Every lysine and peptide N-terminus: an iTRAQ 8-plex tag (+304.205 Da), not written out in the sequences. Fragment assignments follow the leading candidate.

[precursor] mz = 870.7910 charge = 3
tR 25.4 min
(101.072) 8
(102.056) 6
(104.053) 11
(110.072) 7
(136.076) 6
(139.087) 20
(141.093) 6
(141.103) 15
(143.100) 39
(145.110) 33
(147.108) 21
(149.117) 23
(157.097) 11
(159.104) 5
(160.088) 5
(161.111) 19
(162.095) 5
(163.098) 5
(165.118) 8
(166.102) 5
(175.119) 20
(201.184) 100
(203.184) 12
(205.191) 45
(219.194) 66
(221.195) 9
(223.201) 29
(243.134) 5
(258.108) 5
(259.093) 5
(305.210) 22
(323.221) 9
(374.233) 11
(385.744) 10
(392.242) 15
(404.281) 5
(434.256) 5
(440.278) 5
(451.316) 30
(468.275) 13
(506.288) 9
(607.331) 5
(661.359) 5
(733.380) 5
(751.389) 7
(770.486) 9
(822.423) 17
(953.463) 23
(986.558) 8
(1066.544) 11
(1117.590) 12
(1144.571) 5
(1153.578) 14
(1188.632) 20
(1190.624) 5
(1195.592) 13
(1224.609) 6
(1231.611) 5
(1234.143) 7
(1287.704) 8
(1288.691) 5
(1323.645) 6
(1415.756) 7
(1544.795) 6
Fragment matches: 451.32 -> y1 +K, 770.49 -> y3 +RY, 385.74 -> y3++, 986.56 -> y5 +TD, 1117.59 -> y6 +M, 1188.63 -> y7 +A, 1287.70 -> y8 +V, 1415.76 -> y9 +Q, 1544.80 -> y10 +E, 392.24 -> b1 +S, 506.29 -> b2 +N, 607.33 -> b3 +T, 751.39 -> b5 +GS, 822.42 -> b6 +A, 953.46 -> b7 +M, 1066.54 -> b8 +L, 1195.59 -> b9 +E, 1323.65 -> b10 +Q, 434.26 -> y4-H2O++, 733.38 -> b5-H2O, 101.07 -> imm Q, 102.06 -> imm E, 104.05 -> imm M, 136.08 -> imm Y, 305.21 -> intact tag
Putative peptide: SNTGSAMLEQVAMTDRYK [0.99]
Mods: only the fixed ones | Chemical formula: C96[13C]14H184N30[15N]2O36S2 | Monoisotopic mass: 2609.3403 Da | Matched intensity: 31% | Bonds covered: 14 of 17 | From protein: Synapsin-1 (A0A3Q1EWT8) | Position in protein: 325-342 | Organism: Acanthochromis polyacanthus | Residues whose order the peaks leave open: G4-S5, T14-D15, R16-Y17

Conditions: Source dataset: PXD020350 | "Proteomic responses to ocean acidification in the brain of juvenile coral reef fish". Sample organism: Acanthochromis polyacanthus. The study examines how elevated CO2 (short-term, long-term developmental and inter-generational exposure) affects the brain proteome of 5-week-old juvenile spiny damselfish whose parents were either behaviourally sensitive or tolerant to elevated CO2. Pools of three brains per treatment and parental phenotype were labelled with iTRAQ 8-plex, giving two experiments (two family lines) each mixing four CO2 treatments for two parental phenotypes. Sample details: material: whole brain; time: juvenile, 5 weeks old; extract: protein, tryptic peptides, SCX fractionated; mixed channels: control and elevated CO2 (short-term, long-term, inter-generational) for sensitive and tolerant parental phenotypes. Protease used: trypsin. MS/MS acquired on Q Exactive HF.